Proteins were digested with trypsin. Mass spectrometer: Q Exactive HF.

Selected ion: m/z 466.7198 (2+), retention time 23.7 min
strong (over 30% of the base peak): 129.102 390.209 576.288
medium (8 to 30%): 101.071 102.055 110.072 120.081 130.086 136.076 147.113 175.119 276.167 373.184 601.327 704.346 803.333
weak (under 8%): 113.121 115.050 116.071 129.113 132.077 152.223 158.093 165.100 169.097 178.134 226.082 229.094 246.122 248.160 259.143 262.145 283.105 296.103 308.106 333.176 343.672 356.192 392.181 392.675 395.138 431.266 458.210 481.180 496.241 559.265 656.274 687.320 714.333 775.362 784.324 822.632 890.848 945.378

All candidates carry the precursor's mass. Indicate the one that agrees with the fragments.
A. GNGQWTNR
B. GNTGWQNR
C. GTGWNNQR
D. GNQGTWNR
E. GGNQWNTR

Candidate E, GGNQWNTR. b and y ions matched to peaks: 5 for A, 1 for B, 1 for C, 2 for D and 7 for E.

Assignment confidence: 0.99
Annotation: y4 576.288 | y3 390.209 | y1 175.119 | y5 704.346 | imm Q 101.071 | y3-NH3 373.184 | y2 276.167 | y5-NH3 687.320 | b2 115.050 | b3 229.094 | y1-NH3 158.093 | y5-H2O++ 343.672 | y4-NH3 559.265 | precursor-NH3++ 458.210 | imm R 129.113 | y2-NH3 259.143